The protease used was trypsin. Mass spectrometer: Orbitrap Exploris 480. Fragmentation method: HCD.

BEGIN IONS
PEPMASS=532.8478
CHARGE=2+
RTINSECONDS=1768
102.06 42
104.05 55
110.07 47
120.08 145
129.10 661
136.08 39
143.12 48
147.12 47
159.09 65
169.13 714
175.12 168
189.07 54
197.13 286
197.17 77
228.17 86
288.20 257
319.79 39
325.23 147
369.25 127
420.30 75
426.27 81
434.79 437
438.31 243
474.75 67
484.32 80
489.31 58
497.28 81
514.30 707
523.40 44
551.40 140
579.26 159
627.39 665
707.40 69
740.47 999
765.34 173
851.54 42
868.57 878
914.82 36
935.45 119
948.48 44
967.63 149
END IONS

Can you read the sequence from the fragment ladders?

The 2+ precursor at m/z 532.8478 corresponds to a neutral mass of 1063.681 Da.

With water plus a proton (19.018) as the starting point, the y ladder from the C-terminus reads:
y1 175.12: +156.10 = R
y2 288.20: +113.08 = L/I
y4 514.30: +226.10 = a gap (could be E + P, in either order)
y5 627.39: +113.09 = L/I
y6 740.47: +113.08 = L/I
y7 868.57: +128.10 = K
y8 967.63: +99.06 = V
MH+ exceeds the last y ion by 97.06, corresponding to P

Beginning at a proton (1.007), read the b ions from the N-terminus:
b2 197.13: +196.12 = a gap (could be P + V, in either order)
b3 325.23: +128.10 = K
b4 438.31: +113.08 = L/I
b5 551.40: +113.09 = L/I

Together the steps give PVKLL[gap 226.10]LR, with each open stretch written as its mass. I and L are not distinguished.

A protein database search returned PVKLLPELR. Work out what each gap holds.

226.10 Da is PE, whose residues add up to 226.095.
The peptide's calculated mass is 1063.675 Da.

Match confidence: 99%
Fragment ions: {"175.12": "y1+", "288.20": "y2+", "514.30": "y4+", "627.39": "y5+", "740.47": "y6+", "868.57": "y7+", "434.79": "y7++", "967.63": "y8+", "484.32": "y8++", "197.13": "b2+", "325.23": "b3+", "438.31": "b4+", "551.40": "b5+", "497.28": "y4-NH3+", "851.54": "y7-NH3+", "426.27": "y7-NH3++", "420.30": "b4-H2O+", "169.13": "a2+", "228.17": "internal VK", "102.06": "Imm-E"}